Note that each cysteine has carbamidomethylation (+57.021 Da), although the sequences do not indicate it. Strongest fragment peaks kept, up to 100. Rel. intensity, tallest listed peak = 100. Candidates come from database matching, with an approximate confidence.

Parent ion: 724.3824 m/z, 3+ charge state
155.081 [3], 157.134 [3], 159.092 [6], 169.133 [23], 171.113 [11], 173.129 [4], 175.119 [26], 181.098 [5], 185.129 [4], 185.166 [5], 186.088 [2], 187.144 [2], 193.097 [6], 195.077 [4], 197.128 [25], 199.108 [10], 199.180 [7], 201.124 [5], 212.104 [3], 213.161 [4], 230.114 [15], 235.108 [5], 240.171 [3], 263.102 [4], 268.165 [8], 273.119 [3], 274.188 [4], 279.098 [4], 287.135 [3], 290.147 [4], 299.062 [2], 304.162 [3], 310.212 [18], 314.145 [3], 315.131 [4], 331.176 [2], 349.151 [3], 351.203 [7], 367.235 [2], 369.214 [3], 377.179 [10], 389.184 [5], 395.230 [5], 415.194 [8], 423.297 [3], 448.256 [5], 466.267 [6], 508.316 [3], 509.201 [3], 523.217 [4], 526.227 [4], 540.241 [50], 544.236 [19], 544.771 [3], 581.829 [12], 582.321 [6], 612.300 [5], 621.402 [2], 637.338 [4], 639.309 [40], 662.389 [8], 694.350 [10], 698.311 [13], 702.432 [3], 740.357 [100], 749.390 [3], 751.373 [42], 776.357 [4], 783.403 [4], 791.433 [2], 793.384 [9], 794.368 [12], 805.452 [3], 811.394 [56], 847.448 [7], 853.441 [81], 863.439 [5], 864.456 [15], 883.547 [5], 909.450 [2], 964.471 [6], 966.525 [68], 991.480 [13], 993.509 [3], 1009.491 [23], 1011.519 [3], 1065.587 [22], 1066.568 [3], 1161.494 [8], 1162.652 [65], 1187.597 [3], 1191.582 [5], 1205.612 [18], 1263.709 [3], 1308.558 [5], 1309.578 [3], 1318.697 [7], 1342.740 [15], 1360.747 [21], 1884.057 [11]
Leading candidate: TQGQEPGLPTPVIITVYSDR 0.99
Modified residues: none
Chemical formula: C96H155N25O32
Theoretical neutral mass: 2170.1270 Da
Error: -0.7 ppm
Bonds covered: 16 of 19
Source protein: Large ribosomal subunit protein uL11 (rplK, Q9HWC5)
Residues: 46-65
Residues the ladder does not order: T1-Q2, P6-G7, P9-T10
Peaks accounted for: 155.081 PG internal, 169.133 PV-CO internal, 171.113 GL internal, 173.129 TV-CO internal, 175.119 y1, 181.098 PT-H2O internal, 185.166 VI-CO internal, 186.088 QG internal, 197.128 PV internal, 199.108 PT internal, 201.124 TV internal, 212.104 b2-H2O, 213.161 VI internal, 230.114 b2, 268.165 PGL internal, 273.119 y2-NH3, 287.135 b3, 290.147 y2, 310.212 PVI internal, 314.145 QGQ internal, 315.131 GQE internal, 369.214 GLPT internal, 377.179 y3, 395.230 PTPV internal, 415.194 b4, 423.297 PVII internal, 466.267 PGLPT internal, 508.316 PTPVI internal, 523.217 y4-NH3, 526.227 b5-H2O, 540.241 y4, 544.236 b5, 581.829 y10++, 639.309 y5, 698.311 b7, 740.357 y6, 783.403 a8, 793.384 b8-H2O, 794.368 b8-NH3, 805.452 y15-H2O++, 811.394 b8, 853.441 y7, 966.525 y8, 991.480 b10-H2O, 1009.491 b10, 1065.587 y9, 1162.652 y10, 1187.597 b12-H2O, 1205.612 b12, 1318.697 b13, 1342.740 y12-H2O, 1360.747 y12

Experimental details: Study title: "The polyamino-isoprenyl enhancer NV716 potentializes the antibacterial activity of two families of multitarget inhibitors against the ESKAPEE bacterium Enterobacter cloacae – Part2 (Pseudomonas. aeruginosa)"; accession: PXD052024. The sample under study is from Pseudomonas aeruginosa BWHPSA046. The enzyme used for digestion was trypsin. Tandem mass spectra were obtained on Q Exactive Plus. These are deconvoluted peaks, so an ion of higher charge, the precursor included, can appear at its 1+ m/z.